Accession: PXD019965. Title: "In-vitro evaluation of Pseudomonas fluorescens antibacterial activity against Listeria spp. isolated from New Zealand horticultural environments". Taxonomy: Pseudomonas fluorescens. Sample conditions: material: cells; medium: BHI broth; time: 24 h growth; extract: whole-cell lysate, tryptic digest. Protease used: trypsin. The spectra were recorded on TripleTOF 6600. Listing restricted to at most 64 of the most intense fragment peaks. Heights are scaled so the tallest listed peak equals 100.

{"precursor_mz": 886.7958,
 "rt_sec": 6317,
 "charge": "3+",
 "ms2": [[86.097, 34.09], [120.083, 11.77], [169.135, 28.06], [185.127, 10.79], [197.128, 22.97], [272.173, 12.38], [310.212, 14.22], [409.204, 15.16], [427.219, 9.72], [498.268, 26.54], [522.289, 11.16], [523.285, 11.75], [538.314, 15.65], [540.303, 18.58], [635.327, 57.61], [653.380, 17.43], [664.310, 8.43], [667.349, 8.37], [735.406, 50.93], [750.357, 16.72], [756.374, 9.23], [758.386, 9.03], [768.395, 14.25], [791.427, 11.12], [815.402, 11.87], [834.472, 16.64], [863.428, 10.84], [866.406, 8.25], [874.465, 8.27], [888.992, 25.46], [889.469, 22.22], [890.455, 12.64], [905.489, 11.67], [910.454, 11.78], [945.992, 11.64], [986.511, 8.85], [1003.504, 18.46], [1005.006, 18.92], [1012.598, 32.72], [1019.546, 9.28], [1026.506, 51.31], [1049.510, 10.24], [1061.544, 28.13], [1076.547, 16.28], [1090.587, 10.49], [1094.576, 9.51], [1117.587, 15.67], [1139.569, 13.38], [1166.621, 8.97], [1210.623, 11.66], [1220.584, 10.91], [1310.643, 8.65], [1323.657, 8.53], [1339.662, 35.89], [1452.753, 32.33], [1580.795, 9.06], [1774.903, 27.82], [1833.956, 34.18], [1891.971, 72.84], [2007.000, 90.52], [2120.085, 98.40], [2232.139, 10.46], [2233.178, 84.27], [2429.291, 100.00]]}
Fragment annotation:
* 272.173 = y2
* 498.268 = y4
* 635.327 = y5
* 750.357 = y6
* 863.428 = y7
* 1026.506 = y8
* 1139.569 = y9
* 1210.623 = y10
* 1339.662 = y11
* 1452.753 = y12
* 1580.795 = y13
* 1833.956 = y16
* 945.992 = y17^2+
* 1003.504 = y18^2+
* 2232.139 = y20
* 427.219 = b4
* 540.303 = b5
* 653.380 = b6
* 409.204 = b4-H2O
* 522.289 = b5-H2O
* 2007.000 = b19-NH3
* 169.135 = PV-CO internal
* 185.127 = AL internal
* 197.128 = PV internal
* 310.212 = PVL internal
* 86.097 = immonium L/I
Sequences that fit:
  ETPVLIDGPVGQLEALYLDHPEPR	very high, 99%
PTMs: none; Mass error: -1.7 ppm; Matched intensity: 42%; Bonds covered: 16 of 23; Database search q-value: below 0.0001; Measured neutral mass: 2657.366 Da; Residues whose order the peaks leave open: E1-V4, P9-G11, P21-E22, P23-R24